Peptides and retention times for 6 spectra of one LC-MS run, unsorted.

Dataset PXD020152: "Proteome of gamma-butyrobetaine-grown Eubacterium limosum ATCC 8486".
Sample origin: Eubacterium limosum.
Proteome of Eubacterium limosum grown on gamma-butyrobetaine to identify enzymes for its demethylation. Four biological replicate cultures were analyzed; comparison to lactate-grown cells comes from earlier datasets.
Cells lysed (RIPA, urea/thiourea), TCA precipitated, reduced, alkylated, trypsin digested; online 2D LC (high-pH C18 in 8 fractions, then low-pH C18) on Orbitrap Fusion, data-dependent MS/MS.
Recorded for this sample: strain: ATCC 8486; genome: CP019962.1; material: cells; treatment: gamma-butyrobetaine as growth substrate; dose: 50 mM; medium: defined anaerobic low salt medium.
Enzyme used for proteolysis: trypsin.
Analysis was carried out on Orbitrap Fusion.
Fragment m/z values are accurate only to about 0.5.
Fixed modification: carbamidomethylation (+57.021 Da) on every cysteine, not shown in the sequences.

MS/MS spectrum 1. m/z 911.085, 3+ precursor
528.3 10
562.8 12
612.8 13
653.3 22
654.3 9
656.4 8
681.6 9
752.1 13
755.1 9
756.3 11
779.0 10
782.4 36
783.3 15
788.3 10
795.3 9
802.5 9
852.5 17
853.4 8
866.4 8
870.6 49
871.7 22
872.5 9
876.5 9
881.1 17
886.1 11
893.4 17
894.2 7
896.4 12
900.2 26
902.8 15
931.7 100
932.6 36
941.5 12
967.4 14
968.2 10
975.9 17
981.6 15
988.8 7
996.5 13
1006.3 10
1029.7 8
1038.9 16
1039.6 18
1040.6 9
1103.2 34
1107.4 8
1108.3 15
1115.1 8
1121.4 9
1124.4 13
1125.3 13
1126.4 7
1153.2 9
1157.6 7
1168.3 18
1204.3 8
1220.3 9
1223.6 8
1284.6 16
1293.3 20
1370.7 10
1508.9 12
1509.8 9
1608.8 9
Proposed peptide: EGELVQTIATDFGFVQDVECWCK - very high, 99%
Assignments: 931.7 is y15²⁺; 870.6 is b8; 782.4 is y5; 871.7 is b8+i; 653.3 is y4; 1293.3 is b22²⁺; 852.5 is b8-H2O; 1038.9 is y17²⁺; 783.3 is y5+i; 996.5 is y7; 1124.4 is y8; 1508.9 is b14; 941.5 is b9; 528.3 is b5; 779.0 is y12-H2O²⁺; 1370.7 is y10; 654.3 is y4+i; 755.1 is b14²⁺; 681.6 is b13²⁺; 1509.8 is b14+i; 1223.6 is y9; 1204.3 is b21-H2O²⁺; 853.4 is b8-H2O+i; 1107.4 is y8-NH3; 656.4 is b6; 1029.7 is y17-H2O²⁺; 1157.6 is b11
Recorded at 41.4 min

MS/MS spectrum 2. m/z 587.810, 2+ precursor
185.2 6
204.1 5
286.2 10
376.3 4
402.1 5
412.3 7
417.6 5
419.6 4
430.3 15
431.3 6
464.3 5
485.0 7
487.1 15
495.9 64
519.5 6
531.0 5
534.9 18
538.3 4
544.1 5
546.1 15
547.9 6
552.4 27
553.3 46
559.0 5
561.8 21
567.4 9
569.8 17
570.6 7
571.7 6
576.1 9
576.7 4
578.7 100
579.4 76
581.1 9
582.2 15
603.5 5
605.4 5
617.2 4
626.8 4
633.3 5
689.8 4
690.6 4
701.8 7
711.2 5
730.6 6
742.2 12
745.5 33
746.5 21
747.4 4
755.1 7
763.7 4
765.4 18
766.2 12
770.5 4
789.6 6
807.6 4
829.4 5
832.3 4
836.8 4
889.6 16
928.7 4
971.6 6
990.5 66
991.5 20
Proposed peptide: AITGSPIAMEGK - very high, 99%
Assignments: 578.7 is prec-H2O²⁺; 990.5 is y10; 495.9 is y10²⁺; 745.5 is y7; 552.4 is y11²⁺; 746.5 is y7+i; 991.5 is y10+i; 889.6 is y9; 430.3 is b5; 286.2 is b3; 412.3 is b5-H2O; 185.2 is b2; 971.6 is b10; 431.3 is b5+i; 204.1 is y2; 464.3 is y4
Recorded at 25.6 min

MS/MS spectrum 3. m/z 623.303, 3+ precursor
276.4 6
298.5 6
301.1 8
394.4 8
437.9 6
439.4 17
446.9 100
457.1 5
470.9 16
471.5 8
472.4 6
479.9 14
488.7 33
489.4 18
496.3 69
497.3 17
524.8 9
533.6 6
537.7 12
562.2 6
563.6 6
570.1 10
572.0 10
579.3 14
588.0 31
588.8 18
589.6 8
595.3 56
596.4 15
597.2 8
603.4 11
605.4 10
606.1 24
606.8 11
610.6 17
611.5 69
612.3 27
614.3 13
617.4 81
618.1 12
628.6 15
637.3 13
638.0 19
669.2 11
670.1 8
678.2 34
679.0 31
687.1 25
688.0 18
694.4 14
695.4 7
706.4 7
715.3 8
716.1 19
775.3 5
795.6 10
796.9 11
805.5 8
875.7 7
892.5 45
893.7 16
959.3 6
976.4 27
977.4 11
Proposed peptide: YHASSGTTGNPTVVGYTR - very high, 99%
Assignments: 446.9 is y8²⁺; 617.4 is prec-H2O³⁺; 496.3 is y4; 595.3 is y5; 892.5 is y8; 488.7 is b10²⁺; 588.0 is b12²⁺; 976.4 is b10; 687.1 is b14²⁺; 497.3 is y4+i; 439.4 is y3; 893.7 is y8+i; 596.4 is y5+i; 694.4 is y6; 479.9 is b10-H2O²⁺; 637.3 is b13²⁺; 603.4 is b6; 796.9 is b16²⁺; 977.4 is b10+i; 795.6 is y7; 805.5 is b8; 715.3 is b15²⁺; 301.1 is b2; 695.4 is y6+i; 706.4 is b15-H2O²⁺
Recorded at 23.0 min

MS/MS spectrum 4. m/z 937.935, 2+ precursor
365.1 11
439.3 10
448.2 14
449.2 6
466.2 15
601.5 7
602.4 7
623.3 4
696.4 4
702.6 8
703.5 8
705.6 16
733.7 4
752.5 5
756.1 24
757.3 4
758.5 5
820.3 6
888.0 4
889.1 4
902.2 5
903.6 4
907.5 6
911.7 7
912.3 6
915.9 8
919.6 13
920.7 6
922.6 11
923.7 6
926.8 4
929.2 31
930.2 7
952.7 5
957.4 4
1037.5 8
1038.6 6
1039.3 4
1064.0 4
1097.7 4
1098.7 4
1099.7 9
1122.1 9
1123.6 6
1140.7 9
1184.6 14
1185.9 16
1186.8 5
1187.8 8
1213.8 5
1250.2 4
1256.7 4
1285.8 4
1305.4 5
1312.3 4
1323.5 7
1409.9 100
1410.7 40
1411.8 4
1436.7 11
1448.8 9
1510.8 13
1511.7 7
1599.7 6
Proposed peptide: CGFTPQFDGLEALYEK - very high, 99%
Assignments: 1409.9 is y12; 1410.7 is y12+i; 929.2 is prec-H2O²⁺; 756.1 is y13²⁺; 705.6 is y12²⁺; 466.2 is b4; 448.2 is b4-H2O; 1184.6 is y10; 1510.8 is y13; 365.1 is b3; 922.6 is y8; 1436.7 is b13; 439.3 is y3; 1037.5 is y9; 1511.7 is y13+i; 1323.5 is b12; 923.7 is y8+i; 1599.7 is b14; 1123.6 is b10; 449.2 is b4-H2O+i; 820.3 is b7-H2O; 1038.6 is y9+i; 1305.4 is b12-H2O; 752.5 is y6; 623.3 is y5
Recorded at 35.3 min

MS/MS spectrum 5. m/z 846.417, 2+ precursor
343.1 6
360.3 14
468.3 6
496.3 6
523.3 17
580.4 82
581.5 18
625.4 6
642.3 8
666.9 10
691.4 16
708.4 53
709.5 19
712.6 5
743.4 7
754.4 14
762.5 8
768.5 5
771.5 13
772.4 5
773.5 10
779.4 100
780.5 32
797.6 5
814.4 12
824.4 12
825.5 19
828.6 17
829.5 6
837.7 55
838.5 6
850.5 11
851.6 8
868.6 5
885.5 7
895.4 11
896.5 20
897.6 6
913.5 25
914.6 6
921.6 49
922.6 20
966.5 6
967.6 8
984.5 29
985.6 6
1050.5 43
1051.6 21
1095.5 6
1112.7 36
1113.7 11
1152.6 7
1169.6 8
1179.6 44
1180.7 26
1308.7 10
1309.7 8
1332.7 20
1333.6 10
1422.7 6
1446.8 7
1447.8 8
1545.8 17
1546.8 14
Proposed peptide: VGLNEEEAAAQGYNVK - very high, 99%
Assignments: 779.4 is y7; 580.4 is y5; 837.7 is prec-H2O²⁺; 708.4 is y6; 921.6 is y9; 1179.6 is y11; 1050.5 is y10; 1112.7 is b11; 780.5 is y7+i; 984.5 is b10; 1180.7 is y11+i; 913.5 is b9; 1051.6 is y10+i; 1332.7 is b13; 896.5 is b9-NH3; 922.6 is y9+i; 825.5 is b8-NH3; 709.5 is y6+i; 581.5 is y5+i; 1545.8 is b15; 523.3 is y4; 691.4 is y6-NH3; 1546.8 is b15+i; 754.4 is b7-NH3; 360.3 is y3; 771.5 is b7; 814.4 is a8; 824.4 is b8-H2O; 1113.7 is b11+i; 850.5 is y8; 895.4 is b9-H2O; 1333.6 is b13+i; 1308.7 is y12; 642.3 is b6; 1169.6 is b12; 1309.7 is y12+i; 967.6 is b10-NH3; 762.5 is y7-NH3; 1152.6 is b12-NH3; 1446.8 is b14; 885.5 is a9; 743.4 is a7; 1095.5 is b11-NH3; 1422.7 is y13; 897.6 is b9-NH3+i; 914.6 is b9+i; 985.6 is b10+i; 625.4 is b6-NH3; 966.5 is b10-H2O; 496.3 is b5-NH3; 772.4 is b7+i; 768.5 is y14²⁺
Recorded at 26.1 min

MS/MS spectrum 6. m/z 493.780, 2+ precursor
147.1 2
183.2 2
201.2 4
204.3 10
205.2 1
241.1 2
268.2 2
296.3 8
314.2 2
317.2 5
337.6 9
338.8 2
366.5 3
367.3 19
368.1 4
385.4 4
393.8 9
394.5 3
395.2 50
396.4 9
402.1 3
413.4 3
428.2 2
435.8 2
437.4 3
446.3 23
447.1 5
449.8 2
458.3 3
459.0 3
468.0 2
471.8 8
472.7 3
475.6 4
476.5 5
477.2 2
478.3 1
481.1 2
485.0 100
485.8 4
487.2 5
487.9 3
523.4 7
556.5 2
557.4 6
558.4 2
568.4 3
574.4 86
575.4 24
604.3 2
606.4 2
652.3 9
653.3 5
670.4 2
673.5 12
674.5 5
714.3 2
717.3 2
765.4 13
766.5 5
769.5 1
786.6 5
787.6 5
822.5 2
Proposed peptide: EALVQELGK - very high, 99%
Assignments: 485.0 is prec-H2O²⁺; 574.4 is y5; 395.2 is b4-H2O; 575.4 is y5+i; 446.3 is y4; 765.4 is b7-H2O; 673.5 is y6; 204.3 is y2; 652.3 is b6-H2O; 393.8 is y7²⁺; 337.6 is y6²⁺; 396.4 is b4-H2O+i; 296.3 is b3-H2O; 523.4 is b5-H2O; 557.4 is y5-NH3; 786.6 is y7; 674.5 is y6+i; 447.1 is y4+i; 317.2 is y3; 201.2 is b2; 413.4 is b4; 558.4 is y5-NH3+i; 147.1 is y1; 183.2 is b2-H2O; 670.4 is b6
Recorded at 26.0 min